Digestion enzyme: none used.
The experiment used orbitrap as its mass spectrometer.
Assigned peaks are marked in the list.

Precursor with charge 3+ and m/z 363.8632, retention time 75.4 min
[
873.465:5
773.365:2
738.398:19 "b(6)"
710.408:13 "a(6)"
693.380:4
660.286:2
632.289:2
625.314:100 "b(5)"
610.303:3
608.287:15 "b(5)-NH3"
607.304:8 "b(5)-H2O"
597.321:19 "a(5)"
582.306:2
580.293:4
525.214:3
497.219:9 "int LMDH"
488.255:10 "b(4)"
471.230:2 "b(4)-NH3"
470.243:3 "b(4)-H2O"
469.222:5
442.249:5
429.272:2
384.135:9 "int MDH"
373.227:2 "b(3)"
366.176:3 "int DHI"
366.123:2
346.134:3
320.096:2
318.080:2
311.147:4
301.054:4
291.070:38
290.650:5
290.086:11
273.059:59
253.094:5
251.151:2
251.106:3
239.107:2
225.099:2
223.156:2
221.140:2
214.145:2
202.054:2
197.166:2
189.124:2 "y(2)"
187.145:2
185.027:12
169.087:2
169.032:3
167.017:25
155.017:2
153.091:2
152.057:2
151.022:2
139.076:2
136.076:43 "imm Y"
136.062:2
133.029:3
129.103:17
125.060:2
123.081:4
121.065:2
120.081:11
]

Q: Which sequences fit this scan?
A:
* KLMDHIYAV | 99%

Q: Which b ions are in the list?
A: b3, b4, b5 and b6.